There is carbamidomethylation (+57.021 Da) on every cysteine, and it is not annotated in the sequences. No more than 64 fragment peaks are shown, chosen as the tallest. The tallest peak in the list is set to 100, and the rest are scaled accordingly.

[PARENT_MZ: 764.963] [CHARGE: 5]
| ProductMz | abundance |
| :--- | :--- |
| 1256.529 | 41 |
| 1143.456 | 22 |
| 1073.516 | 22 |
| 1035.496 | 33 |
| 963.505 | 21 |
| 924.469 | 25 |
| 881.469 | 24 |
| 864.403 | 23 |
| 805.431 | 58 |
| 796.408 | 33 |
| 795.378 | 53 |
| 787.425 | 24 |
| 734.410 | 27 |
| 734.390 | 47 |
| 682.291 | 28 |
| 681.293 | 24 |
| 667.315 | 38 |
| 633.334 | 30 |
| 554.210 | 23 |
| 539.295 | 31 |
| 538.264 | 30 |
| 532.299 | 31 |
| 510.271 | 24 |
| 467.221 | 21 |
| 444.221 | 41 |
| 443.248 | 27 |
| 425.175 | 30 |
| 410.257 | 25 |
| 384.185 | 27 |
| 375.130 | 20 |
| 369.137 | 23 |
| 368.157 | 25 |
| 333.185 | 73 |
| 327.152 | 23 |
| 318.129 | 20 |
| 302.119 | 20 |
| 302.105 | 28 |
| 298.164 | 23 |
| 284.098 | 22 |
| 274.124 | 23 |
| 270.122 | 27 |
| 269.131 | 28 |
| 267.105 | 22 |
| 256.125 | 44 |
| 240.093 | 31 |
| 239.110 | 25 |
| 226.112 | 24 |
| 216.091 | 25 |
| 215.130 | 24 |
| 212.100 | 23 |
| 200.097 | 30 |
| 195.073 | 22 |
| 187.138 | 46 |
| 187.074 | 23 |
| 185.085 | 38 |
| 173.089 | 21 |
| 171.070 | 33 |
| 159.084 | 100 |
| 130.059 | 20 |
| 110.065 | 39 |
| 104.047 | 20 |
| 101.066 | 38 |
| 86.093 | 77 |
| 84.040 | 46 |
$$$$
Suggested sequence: IGETHEGASQMDWMEQEQERGITITSAATTAQWK, toss-up, 60%
Observed mass: 3819.779 Da
Labelled peaks: 805.43 y7, 795.38 b8, 734.39 y6, 1256.53 b12, 444.22 y3-NH3, 667.32 b6, 532.30 y4, 538.26 b5, 633.33 y5, 443.25 y3-H2O, 787.43 y7-H2O, 510.27 a5, 864.40 b9-H2O, 963.51 y9

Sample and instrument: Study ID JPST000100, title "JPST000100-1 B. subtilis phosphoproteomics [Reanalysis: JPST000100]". Material from Bacillus subtilis was analysed. Sample details: extract: phosphopeptide enrichment. Digestion was done with trypsin. Measurements were performed with TripleTOF 5600 as the instrument.